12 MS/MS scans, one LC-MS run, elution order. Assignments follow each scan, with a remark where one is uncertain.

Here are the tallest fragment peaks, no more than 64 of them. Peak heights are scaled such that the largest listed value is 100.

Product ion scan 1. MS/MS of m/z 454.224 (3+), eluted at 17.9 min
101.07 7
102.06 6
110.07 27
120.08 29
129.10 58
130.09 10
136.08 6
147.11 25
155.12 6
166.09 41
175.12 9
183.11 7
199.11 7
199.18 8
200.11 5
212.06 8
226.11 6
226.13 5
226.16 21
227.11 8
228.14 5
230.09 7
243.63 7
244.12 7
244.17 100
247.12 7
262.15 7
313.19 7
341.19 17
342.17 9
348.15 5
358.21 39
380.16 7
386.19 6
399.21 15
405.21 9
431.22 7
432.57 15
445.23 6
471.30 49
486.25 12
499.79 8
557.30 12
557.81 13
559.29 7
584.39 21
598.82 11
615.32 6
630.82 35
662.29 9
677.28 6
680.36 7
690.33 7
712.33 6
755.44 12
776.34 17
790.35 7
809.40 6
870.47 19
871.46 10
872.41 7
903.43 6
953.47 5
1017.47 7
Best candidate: FGHLSEGFSHSR, probability 50%
Neutral mass: 1359.650 Da
Peak identities:
101.07 7 ?
102.06 6 immonium E
110.07 27 immonium H
120.08 29 immonium F
129.10 58 ?
130.09 10 ?
136.08 6 ?
147.11 25 ?
155.12 6 ?
166.09 41 ?
175.12 9 y1
183.11 7 ?
199.11 7 ?
199.18 8 ?
200.11 5 y3²⁺
212.06 8 ?
226.11 6 ?
226.13 5 ?
226.16 21 ?
227.11 8 ?
228.14 5 ?
230.09 7 ?
243.63 7 y4²⁺
244.12 7 ?
244.17 100 ?
247.12 7 ?
262.15 7 y2
313.19 7 ?
341.19 17 ?
342.17 9 ?
348.15 5 ?
358.21 39 ?
380.16 7 ?
386.19 6 y10³⁺
399.21 15 y3
405.21 9 ?
431.22 7 ?
432.57 15 ?
445.23 6 ?
471.30 49 ?
486.25 12 y4
499.79 8 ?
557.30 12 ?
557.81 13 ?
559.29 7 ?
584.39 21 ?
598.82 11 ?
615.32 6 ?
630.82 35 ?
662.29 9 ?
677.28 6 ?
680.36 7 ?
690.33 7 y6
712.33 6 ?
755.44 12 ?
776.34 17 ?
790.35 7 ?
809.40 6 ?
870.47 19 ?
871.46 10 ?
872.41 7 ?
903.43 6 ?
953.47 5 ?
1017.47 7 ?

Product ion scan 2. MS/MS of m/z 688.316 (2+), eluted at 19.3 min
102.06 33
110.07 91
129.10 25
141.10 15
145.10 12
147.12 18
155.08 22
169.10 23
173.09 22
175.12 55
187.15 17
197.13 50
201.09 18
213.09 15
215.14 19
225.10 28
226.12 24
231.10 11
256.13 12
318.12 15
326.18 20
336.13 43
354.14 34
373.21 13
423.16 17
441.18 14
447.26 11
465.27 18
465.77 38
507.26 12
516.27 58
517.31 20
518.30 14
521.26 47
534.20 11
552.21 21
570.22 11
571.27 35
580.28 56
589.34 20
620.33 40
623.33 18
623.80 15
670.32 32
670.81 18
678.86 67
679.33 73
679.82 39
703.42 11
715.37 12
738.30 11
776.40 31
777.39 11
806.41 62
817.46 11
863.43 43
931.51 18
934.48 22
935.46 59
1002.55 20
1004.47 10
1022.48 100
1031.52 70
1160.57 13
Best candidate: ESHSEWVSC(cam)VR, probability 99%
Chemical formula: C57H86N18O20S
Neutral mass: 1374.617 Da
Cleavage: one end was not made by the enzyme
Peak identities:
102.06 33 a1
110.07 91 immonium H
129.10 25 ?
141.10 15 ?
145.10 12 ?
147.12 18 ?
155.08 22 ?
169.10 23 ?
173.09 22 ?
175.12 55 y1
187.15 17 ?
197.13 50 ?
201.09 18 ?
213.09 15 ?
215.14 19 ?
225.10 28 ?
226.12 24 ?
231.10 11 ?
256.13 12 ?
318.12 15 ?
326.18 20 ?
336.13 43 b3-H2O
354.14 34 b3
373.21 13 ?
423.16 17 b4-H2O
441.18 14 b4
447.26 11 ?
465.27 18 ?
465.77 38 ?
507.26 12 ?
516.27 58 ?
517.31 20 ?
518.30 14 ?
521.26 47 y4
534.20 11 ?
552.21 21 b5-H2O
570.22 11 b5
571.27 35 y9-H2O²⁺
580.28 56 y9²⁺
589.34 20 ?
620.33 40 y5
623.33 18 ?
623.80 15 ?
670.32 32 ?
670.81 18 ?
678.86 67 ?
679.33 73 ?
679.82 39 ?
703.42 11 ?
715.37 12 ?
738.30 11 b6-H2O
776.40 31 ?
777.39 11 ?
806.41 62 y6
817.46 11 ?
863.43 43 ?
931.51 18 ?
934.48 22 ?
935.46 59 y7
1002.55 20 ?
1004.47 10 y8-H2O
1022.48 100 y8
1031.52 70 ?
1160.57 13 ?

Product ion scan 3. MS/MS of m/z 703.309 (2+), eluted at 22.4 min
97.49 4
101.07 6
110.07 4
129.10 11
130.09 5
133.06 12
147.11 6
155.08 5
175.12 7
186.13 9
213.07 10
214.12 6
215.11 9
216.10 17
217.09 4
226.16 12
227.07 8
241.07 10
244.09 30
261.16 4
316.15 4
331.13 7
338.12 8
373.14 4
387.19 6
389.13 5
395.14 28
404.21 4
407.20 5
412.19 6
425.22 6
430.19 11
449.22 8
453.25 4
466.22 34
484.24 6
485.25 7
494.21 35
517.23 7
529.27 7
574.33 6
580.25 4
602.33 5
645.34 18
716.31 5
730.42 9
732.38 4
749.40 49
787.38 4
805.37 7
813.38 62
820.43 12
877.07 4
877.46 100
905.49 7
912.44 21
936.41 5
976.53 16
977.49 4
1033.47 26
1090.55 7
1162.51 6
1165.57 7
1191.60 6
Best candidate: DQEPMC(cam)PVGMNK, probability 99%
Chemical formula: C56H92N16O20S3
Neutral mass: 1404.603 Da
Cleavage: one end was not made by the enzyme
Peak identities:
97.49 4 ?
101.07 6 immonium Q
110.07 4 ?
129.10 11 y1-H2O
130.09 5 y1-NH3
133.06 12 ?
147.11 6 y1
155.08 5 ?
175.12 7 ?
186.13 9 ?
213.07 10 ?
214.12 6 ?
215.11 9 ?
216.10 17 a2
217.09 4 ?
226.16 12 ?
227.07 8 b2-NH3
241.07 10 ?
244.09 30 b2
261.16 4 y2
316.15 4 ?
331.13 7 ?
338.12 8 ?
373.14 4 b3
387.19 6 ?
389.13 5 ?
395.14 28 ?
404.21 4 ?
407.20 5 ?
412.19 6 ?
425.22 6 ?
430.19 11 ?
449.22 8 y4
453.25 4 ?
466.22 34 ?
484.24 6 ?
485.25 7 ?
494.21 35 ?
517.23 7 y9²⁺
529.27 7 ?
574.33 6 ?
580.25 4 ?
602.33 5 ?
645.34 18 y6
716.31 5 ?
730.42 9 ?
732.38 4 ?
749.40 49 ?
787.38 4 ?
805.37 7 y7
813.38 62 ?
820.43 12 ?
877.07 4 ?
877.46 100 ?
905.49 7 ?
912.44 21 ?
936.41 5 y8
976.53 16 ?
977.49 4 ?
1033.47 26 y9
1090.55 7 ?
1162.51 6 y10
1165.57 7 ?
1191.60 6 ?

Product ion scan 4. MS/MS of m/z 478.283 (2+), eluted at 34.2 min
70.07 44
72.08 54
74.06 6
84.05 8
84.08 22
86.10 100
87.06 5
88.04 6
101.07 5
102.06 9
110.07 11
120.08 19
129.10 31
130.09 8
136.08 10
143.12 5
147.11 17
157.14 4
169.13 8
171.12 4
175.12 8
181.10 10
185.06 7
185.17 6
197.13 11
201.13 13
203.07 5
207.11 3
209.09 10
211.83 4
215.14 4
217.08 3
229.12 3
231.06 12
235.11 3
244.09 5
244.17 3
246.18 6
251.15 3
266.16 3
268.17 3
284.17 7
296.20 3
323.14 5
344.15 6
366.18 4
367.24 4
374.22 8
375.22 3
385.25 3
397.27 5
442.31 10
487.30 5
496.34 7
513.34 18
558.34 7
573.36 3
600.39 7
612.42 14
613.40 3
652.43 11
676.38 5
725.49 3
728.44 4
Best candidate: DDLVAPVVK, probability 99%
Chemical formula: C43H74N10O14
Neutral mass: 954.551 Da
Cleavage: one end was not made by the enzyme
Peak identities:
70.07 44 immonium P
72.08 54 immonium V
74.06 6 ?
84.05 8 ?
84.08 22 immonium K-NH3
86.10 100 immonium L/I
87.06 5 ?
88.04 6 a1
101.07 5 ?
102.06 9 ?
110.07 11 ?
120.08 19 ?
129.10 31 y1-H2O
130.09 8 y1-NH3
136.08 10 ?
143.12 5 internal VA-CO
147.11 17 y1
157.14 4 ?
169.13 8 internal PV-CO
171.12 4 internal VA
175.12 8 ?
181.10 10 ?
185.06 7 ?
185.17 6 ?
197.13 11 internal PV
201.13 13 internal DL-CO
203.07 5 a2
207.11 3 ?
209.09 10 ?
211.83 4 ?
215.14 4 ?
217.08 3 ?
229.12 3 internal DL
231.06 12 b2
235.11 3 ?
244.09 5 ?
244.17 3 ?
246.18 6 y2
251.15 3 ?
266.16 3 ?
268.17 3 internal VAP
284.17 7 ?
296.20 3 internal PVV
323.14 5 ?
344.15 6 b3
366.18 4 ?
367.24 4 internal VAPV
374.22 8 ?
375.22 3 ?
385.25 3 ?
397.27 5 ?
442.31 10 y4
487.30 5 ?
496.34 7 ?
513.34 18 y5
558.34 7 ?
573.36 3 ?
600.39 7 ?
612.42 14 y6
613.40 3 ?
652.43 11 ?
676.38 5 ?
725.49 3 y7
728.44 4 ?

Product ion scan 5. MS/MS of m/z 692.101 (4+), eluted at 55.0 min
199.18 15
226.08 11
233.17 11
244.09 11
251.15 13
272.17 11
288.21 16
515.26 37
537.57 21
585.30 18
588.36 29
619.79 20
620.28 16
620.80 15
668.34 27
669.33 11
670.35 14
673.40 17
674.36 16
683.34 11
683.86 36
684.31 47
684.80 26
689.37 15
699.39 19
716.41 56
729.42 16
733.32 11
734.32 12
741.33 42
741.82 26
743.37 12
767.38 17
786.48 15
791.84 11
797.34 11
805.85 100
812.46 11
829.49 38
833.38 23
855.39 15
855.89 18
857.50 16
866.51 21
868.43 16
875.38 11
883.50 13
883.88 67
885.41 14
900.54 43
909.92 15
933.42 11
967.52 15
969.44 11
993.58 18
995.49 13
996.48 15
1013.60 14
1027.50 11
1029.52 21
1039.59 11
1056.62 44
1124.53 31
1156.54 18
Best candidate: HIDC(cam)AHVYQNENEVGVAIQEK(carb)LR, probability 40%
Neutral mass: 2764.375 Da
Peak identities:
199.18 15 ?
226.08 11 ?
233.17 11 ?
244.09 11 ?
251.15 13 b2
272.17 11 ?
288.21 16 y2
515.26 37 ?
537.57 21 b13³⁺
585.30 18 ?
588.36 29 y4
619.79 20 b10²⁺
620.28 16 ?
620.80 15 ?
668.34 27 ?
669.33 11 ?
670.35 14 ?
673.40 17 ?
674.36 16 ?
683.34 11 ?
683.86 36 ?
684.31 47 ?
684.80 26 ?
689.37 15 ?
699.39 19 y5-NH3
716.41 56 y5
729.42 16 ?
733.32 11 ?
734.32 12 b6
741.33 42 b12²⁺
741.82 26 ?
743.37 12 ?
767.38 17 ?
786.48 15 ?
791.84 11 ?
797.34 11 b13-NH3²⁺
805.85 100 b13²⁺
812.46 11 y6-NH3
829.49 38 y6
833.38 23 b7
855.39 15 b14²⁺
855.89 18 b14²⁺ isotope
857.50 16 ?
866.51 21 ?
868.43 16 ?
875.38 11 b15-NH3²⁺
883.50 13 y7-NH3
883.88 67 b15²⁺
885.41 14 ?
900.54 43 y7
909.92 15 ?
933.42 11 b16²⁺
967.52 15 ?
969.44 11 ?
993.58 18 ?
995.49 13 ?
996.48 15 ?
1013.60 14 ?
1027.50 11 ?
1029.52 21 ?
1039.59 11 y9-NH3
1056.62 44 y9
1124.53 31 ?
1156.54 18 ?

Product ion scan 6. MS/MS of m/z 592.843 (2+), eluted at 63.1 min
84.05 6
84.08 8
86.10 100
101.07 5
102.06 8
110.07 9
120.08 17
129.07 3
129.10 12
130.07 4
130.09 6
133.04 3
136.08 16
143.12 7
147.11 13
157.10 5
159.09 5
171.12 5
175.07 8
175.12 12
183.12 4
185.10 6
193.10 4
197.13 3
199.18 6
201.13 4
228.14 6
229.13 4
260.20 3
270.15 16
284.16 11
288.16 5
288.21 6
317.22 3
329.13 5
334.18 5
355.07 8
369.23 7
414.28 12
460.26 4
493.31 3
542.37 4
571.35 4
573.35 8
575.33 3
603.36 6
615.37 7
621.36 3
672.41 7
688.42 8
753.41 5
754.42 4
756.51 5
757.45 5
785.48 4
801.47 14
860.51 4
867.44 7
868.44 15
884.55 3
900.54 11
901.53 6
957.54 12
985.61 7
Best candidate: GAVGDLVIIGDR, probability 95%
Chemical formula: C51H89N15O17
Neutral mass: 1183.671 Da
Cleavage: one end was not made by the enzyme
Peak identities:
84.05 6 ?
84.08 8 ?
86.10 100 immonium L/I
101.07 5 a2
102.06 8 ?
110.07 9 ?
120.08 17 ?
129.07 3 b2
129.10 12 ?
130.07 4 ?
130.09 6 ?
133.04 3 ?
136.08 16 ?
143.12 7 ?
147.11 13 ?
157.10 5 ?
159.09 5 ?
171.12 5 ?
175.07 8 ?
175.12 12 y1
183.12 4 ?
185.10 6 ?
193.10 4 ?
197.13 3 ?
199.18 6 ?
201.13 4 ?
228.14 6 b3
229.13 4 ?
260.20 3 ?
270.15 16 ?
284.16 11 ?
288.16 5 ?
288.21 6 ?
317.22 3 ?
329.13 5 ?
334.18 5 ?
355.07 8 ?
369.23 7 ?
414.28 12 ?
460.26 4 y4
493.31 3 ?
542.37 4 ?
571.35 4 ?
573.35 8 y5
575.33 3 ?
603.36 6 ?
615.37 7 ?
621.36 3 ?
672.41 7 y6
688.42 8 ?
753.41 5 ?
754.42 4 ?
756.51 5 ?
757.45 5 ?
785.48 4 y7
801.47 14 ?
860.51 4 ?
867.44 7 ?
868.44 15 ?
884.55 3 ?
900.54 11 y8
901.53 6 ?
957.54 12 y9
985.61 7 ?

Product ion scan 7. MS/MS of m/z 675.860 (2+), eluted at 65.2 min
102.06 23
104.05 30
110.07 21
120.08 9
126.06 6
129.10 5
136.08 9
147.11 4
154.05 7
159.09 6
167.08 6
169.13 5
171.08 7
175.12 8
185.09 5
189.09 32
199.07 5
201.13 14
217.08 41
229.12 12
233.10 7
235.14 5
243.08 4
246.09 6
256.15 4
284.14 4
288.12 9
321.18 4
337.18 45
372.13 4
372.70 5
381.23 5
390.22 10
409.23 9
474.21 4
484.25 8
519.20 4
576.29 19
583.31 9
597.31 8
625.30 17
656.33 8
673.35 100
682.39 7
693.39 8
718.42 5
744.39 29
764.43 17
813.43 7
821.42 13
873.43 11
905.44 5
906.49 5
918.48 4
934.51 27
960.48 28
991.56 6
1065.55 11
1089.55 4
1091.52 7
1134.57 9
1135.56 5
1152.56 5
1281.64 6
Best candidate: DLMNIAGTTLSSK, probability 90%
Chemical formula: C56H99N15O21S
Neutral mass: 1349.705 Da
Cleavage: one end was not made by the enzyme
Peak identities:
102.06 23 ?
104.05 30 immonium M
110.07 21 ?
120.08 9 ?
126.06 6 ?
129.10 5 y1-H2O
136.08 9 ?
147.11 4 y1
154.05 7 ?
159.09 6 ?
167.08 6 ?
169.13 5 ?
171.08 7 ?
175.12 8 ?
185.09 5 ?
189.09 32 ?
199.07 5 ?
201.13 14 a2
217.08 41 ?
229.12 12 b2
233.10 7 ?
235.14 5 ?
243.08 4 ?
246.09 6 ?
256.15 4 ?
284.14 4 ?
288.12 9 ?
321.18 4 y3
337.18 45 ?
372.13 4 ?
372.70 5 ?
381.23 5 ?
390.22 10 ?
409.23 9 ?
474.21 4 b4
484.25 8 ?
519.20 4 ?
576.29 19 ?
583.31 9 ?
597.31 8 ?
625.30 17 ?
656.33 8 ?
673.35 100 ?
682.39 7 ?
693.39 8 y7
718.42 5 ?
744.39 29 ?
764.43 17 y8
813.43 7 ?
821.42 13 ?
873.43 11 ?
905.44 5 ?
906.49 5 ?
918.48 4 ?
934.51 27 ?
960.48 28 ?
991.56 6 y10
1065.55 11 ?
1089.55 4 ?
1091.52 7 ?
1134.57 9 ?
1135.56 5 ?
1152.56 5 ?
1281.64 6 ?

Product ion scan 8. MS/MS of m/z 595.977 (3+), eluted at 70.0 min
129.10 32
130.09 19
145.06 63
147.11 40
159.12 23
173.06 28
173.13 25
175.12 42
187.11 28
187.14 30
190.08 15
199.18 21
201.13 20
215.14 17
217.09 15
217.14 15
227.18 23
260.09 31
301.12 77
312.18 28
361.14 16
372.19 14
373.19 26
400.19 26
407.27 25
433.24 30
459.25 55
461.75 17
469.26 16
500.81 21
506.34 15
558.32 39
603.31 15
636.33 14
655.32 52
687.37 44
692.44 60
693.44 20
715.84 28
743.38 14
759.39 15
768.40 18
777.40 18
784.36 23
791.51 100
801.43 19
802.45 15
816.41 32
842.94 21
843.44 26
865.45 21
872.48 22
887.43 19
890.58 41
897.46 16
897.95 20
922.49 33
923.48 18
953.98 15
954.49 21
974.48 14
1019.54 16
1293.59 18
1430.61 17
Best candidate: GSPFQFTVGPLGEGGAHK, probability 90%
Chemical formula: C81H120N22O24
Neutral mass: 1784.909 Da
Cleavage: one end was not made by the enzyme
Peak identities:
129.10 32 y1-H2O
130.09 19 y1-NH3
145.06 63 b2
147.11 40 y1
159.12 23 ?
173.06 28 ?
173.13 25 ?
175.12 42 ?
187.11 28 ?
187.14 30 ?
190.08 15 ?
199.18 21 ?
201.13 20 ?
215.14 17 ?
217.09 15 ?
217.14 15 ?
227.18 23 ?
260.09 31 ?
301.12 77 ?
312.18 28 ?
361.14 16 ?
372.19 14 ?
373.19 26 ?
400.19 26 ?
407.27 25 ?
433.24 30 y9²⁺
459.25 55 ?
461.75 17 y10²⁺
469.26 16 y5
500.81 21 ?
506.34 15 ?
558.32 39 ?
603.31 15 ?
636.33 14 ?
655.32 52 y7
687.37 44 ?
692.44 60 ?
693.44 20 ?
715.84 28 ?
743.38 14 ?
759.39 15 ?
768.40 18 y8
777.40 18 ?
784.36 23 ?
791.51 100 ?
801.43 19 ?
802.45 15 ?
816.41 32 ?
842.94 21 ?
843.44 26 ?
865.45 21 y9
872.48 22 ?
887.43 19 ?
890.58 41 ?
897.46 16 ?
897.95 20 ?
922.49 33 y10
923.48 18 ?
953.98 15 ?
954.49 21 ?
974.48 14 ?
1019.54 16 ?
1293.59 18 ?
1430.61 17 ?

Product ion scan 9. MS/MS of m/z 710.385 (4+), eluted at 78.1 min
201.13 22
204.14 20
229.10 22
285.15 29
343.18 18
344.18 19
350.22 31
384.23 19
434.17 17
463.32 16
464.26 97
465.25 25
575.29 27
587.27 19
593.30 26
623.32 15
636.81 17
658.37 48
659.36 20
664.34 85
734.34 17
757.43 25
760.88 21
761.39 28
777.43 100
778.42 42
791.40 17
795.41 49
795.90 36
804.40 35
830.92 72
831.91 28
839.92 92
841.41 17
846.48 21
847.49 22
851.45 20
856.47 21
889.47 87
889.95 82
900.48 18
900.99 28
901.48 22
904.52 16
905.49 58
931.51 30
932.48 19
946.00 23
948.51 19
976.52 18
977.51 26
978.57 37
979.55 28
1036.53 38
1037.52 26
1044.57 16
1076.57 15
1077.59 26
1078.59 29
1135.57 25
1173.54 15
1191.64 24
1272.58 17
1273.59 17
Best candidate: VIHLSNLPHSGYSDSAVLK(carb)LAEPYGK, probability 40%
Neutral mass: 2837.511 Da
Peak identities:
201.13 22 ?
204.14 20 y2
229.10 22 ?
285.15 29 ?
343.18 18 ?
344.18 19 ?
350.22 31 b3
384.23 19 ?
434.17 17 ?
463.32 16 b4
464.26 97 y4
465.25 25 ?
575.29 27 y5-H2O
587.27 19 ?
593.30 26 y5
623.32 15 ?
636.81 17 ?
658.37 48 ?
659.36 20 ?
664.34 85 y6
734.34 17 ?
757.43 25 ?
760.88 21 b14²⁺
761.39 28 b14²⁺ isotope
777.43 100 y7
778.42 42 ?
791.40 17 ?
795.41 49 b15-H2O²⁺
795.90 36 b15-NH3²⁺
804.40 35 b15²⁺
830.92 72 b16-H2O²⁺
831.91 28 ?
839.92 92 b16²⁺
841.41 17 ?
846.48 21 ?
847.49 22 ?
851.45 20 ?
856.47 21 ?
889.47 87 ?
889.95 82 ?
900.48 18 ?
900.99 28 ?
901.48 22 ?
904.52 16 ?
905.49 58 ?
931.51 30 y8-NH3
932.48 19 ?
946.00 23 b18²⁺
948.51 19 y8
976.52 18 ?
977.51 26 ?
978.57 37 ?
979.55 28 ?
1036.53 38 ?
1037.52 26 ?
1044.57 16 y9-NH3
1076.57 15 ?
1077.59 26 ?
1078.59 29 ?
1135.57 25 ?
1173.54 15 ?
1191.64 24 ?
1272.58 17 ?
1273.59 17 ?

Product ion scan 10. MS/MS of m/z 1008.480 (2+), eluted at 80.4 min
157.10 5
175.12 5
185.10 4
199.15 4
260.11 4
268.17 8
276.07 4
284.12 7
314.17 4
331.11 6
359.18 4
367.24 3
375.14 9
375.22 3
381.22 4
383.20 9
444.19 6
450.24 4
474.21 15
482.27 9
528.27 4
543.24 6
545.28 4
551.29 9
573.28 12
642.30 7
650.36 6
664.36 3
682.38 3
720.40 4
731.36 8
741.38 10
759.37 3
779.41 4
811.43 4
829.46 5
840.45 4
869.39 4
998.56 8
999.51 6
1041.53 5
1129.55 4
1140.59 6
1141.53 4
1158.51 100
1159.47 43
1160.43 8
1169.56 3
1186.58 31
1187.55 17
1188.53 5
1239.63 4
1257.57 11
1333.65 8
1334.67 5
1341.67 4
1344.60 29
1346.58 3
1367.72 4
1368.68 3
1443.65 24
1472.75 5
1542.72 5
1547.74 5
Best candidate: VVDC(cam)VVSVPC(cam)FYTDAER, probability 99%
Chemical formula: C87H134N22O29S2
Neutral mass: 2014.945 Da
Cleavage: one end was not made by the enzyme
Peak identities:
157.10 5 ?
175.12 5 y1
185.10 4 ?
199.15 4 b2
260.11 4 ?
268.17 8 ?
276.07 4 ?
284.12 7 ?
314.17 4 b3
331.11 6 ?
359.18 4 internal C(cam)VV
367.24 3 ?
375.14 9 internal VDC(cam)
375.22 3 ?
381.22 4 ?
383.20 9 ?
444.19 6 internal SVPC(cam)
450.24 4 ?
474.21 15 b4
482.27 9 ?
528.27 4 ?
543.24 6 ?
545.28 4 a5
551.29 9 ?
573.28 12 b5
642.30 7 ?
650.36 6 ?
664.36 3 ?
682.38 3 ?
720.40 4 ?
731.36 8 ?
741.38 10 b7-H2O
759.37 3 b7
779.41 4 ?
811.43 4 ?
829.46 5 ?
840.45 4 b8-H2O
869.39 4 ?
998.56 8 ?
999.51 6 ?
1041.53 5 ?
1129.55 4 ?
1140.59 6 ?
1141.53 4 ?
1158.51 100 y9
1159.47 43 ?
1160.43 8 ?
1169.56 3 ?
1186.58 31 ?
1187.55 17 ?
1188.53 5 ?
1239.63 4 ?
1257.57 11 y10
1333.65 8 ?
1334.67 5 ?
1341.67 4 ?
1344.60 29 y11
1346.58 3 ?
1367.72 4 ?
1368.68 3 ?
1443.65 24 y12
1472.75 5 ?
1542.72 5 y13
1547.74 5 ?

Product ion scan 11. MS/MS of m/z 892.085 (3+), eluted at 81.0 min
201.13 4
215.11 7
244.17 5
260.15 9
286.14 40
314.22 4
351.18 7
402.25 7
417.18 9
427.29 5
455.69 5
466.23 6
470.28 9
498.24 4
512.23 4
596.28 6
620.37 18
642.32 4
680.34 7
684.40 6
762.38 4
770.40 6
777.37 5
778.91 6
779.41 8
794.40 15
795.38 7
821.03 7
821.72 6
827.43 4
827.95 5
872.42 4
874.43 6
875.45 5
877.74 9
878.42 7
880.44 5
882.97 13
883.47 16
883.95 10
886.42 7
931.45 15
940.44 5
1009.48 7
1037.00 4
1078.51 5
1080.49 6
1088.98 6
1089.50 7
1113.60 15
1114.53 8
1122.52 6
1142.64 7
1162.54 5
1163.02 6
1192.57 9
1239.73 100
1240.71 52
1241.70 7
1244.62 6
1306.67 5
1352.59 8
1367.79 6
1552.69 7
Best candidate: (carb)-GIHFC(cam)HDLVSLC(cam)NFHNYDNLR, probability 75%
Neutral mass: 2673.233 Da
Peak identities:
201.13 4 ?
215.11 7 ?
244.17 5 ?
260.15 9 ?
286.14 40 ?
314.22 4 ?
351.18 7 b3
402.25 7 y3
417.18 9 ?
427.29 5 ?
455.69 5 b7²⁺
466.23 6 y7²⁺
470.28 9 ?
498.24 4 b4
512.23 4 b8²⁺
596.28 6 b10-H2O²⁺
620.37 18 ?
642.32 4 ?
680.34 7 y5
684.40 6 ?
762.38 4 ?
770.40 6 ?
777.37 5 y6-NH3
778.91 6 ?
779.41 8 ?
794.40 15 y6
795.38 7 ?
821.03 7 ?
821.72 6 ?
827.43 4 ?
827.95 5 ?
872.42 4 b14²⁺
874.43 6 y14-NH3²⁺
875.45 5 ?
877.74 9 ?
878.42 7 ?
880.44 5 ?
882.97 13 ?
883.47 16 ?
883.95 10 ?
886.42 7 prec-NH3³⁺
931.45 15 y7
940.44 5 y15²⁺
1009.48 7 ?
1037.00 4 ?
1078.51 5 y8
1080.49 6 y17-NH3²⁺
1088.98 6 y17²⁺
1089.50 7 ?
1113.60 15 ?
1114.53 8 ?
1122.52 6 b9
1142.64 7 ?
1162.54 5 y18²⁺
1163.02 6 ?
1192.57 9 y9
1239.73 100 ?
1240.71 52 ?
1241.70 7 ?
1244.62 6 ?
1306.67 5 ?
1352.59 8 y10
1367.79 6 ?
1552.69 7 y12

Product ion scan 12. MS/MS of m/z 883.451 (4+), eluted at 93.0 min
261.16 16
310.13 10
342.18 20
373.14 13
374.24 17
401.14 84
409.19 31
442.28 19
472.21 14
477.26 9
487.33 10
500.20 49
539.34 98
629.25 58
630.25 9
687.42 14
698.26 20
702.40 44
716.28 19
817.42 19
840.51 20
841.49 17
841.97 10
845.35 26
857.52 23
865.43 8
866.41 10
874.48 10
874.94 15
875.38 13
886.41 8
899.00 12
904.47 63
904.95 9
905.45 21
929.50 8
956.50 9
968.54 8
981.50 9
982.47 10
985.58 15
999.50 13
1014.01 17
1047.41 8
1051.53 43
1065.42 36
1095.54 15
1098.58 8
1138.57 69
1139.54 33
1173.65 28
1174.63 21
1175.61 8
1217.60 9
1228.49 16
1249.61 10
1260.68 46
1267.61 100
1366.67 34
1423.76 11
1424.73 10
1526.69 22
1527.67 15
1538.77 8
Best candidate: FAHTNVESLVNEYDDN(deam)GEGIILFRPSHLTNK, probability 30% or FAHTNVESLVNEYDDNGEGIILFRPSHLTN(deam)K, probability 10%
Neutral mass: 3529.775 Da
Peak identities (best match):
261.16 16 y2
310.13 10 ?
342.18 20 ?
373.14 13 ?
374.24 17 ?
401.14 84 ?
409.19 31 ?
442.28 19 ?
472.21 14 ?
477.26 9 ?
487.33 10 ?
500.20 49 ?
539.34 98 ?
629.25 58 ?
630.25 9 ?
687.42 14 ?
698.26 20 ?
702.40 44 ?
716.28 19 ?
817.42 19 ?
840.51 20 ?
841.49 17 y15²⁺
841.97 10 ?
845.35 26 ?
857.52 23 ?
865.43 8 ?
866.41 10 ?
874.48 10 ?
874.94 15 ?
875.38 13 ?
886.41 8 b8
899.00 12 y16²⁺
904.47 63 ?
904.95 9 ?
905.45 21 ?
929.50 8 ?
956.50 9 y17²⁺
968.54 8 ?
981.50 9 ?
982.47 10 b9-NH3
985.58 15 ?
999.50 13 b9
1014.01 17 y18²⁺
1047.41 8 ?
1051.53 43 ?
1065.42 36 ?
1095.54 15 y19²⁺
1098.58 8 ?
1138.57 69 ?
1139.54 33 ?
1173.65 28 ?
1174.63 21 ?
1175.61 8 ?
1217.60 9 ?
1228.49 16 ?
1249.61 10 ?
1260.68 46 ?
1267.61 100 ?
1366.67 34 y24²⁺
1423.76 11 ?
1424.73 10 ?
1526.69 22 ?
1527.67 15 ?
1538.77 8 ?

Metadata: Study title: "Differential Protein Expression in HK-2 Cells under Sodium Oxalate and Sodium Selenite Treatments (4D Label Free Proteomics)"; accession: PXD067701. The sample originates from Homo sapiens. Sample conditions: strain: HK-2; material: cells. The peptides come from proteins digested with trypsin. Spectra were recorded on Q Exactive using HCD fragmentation.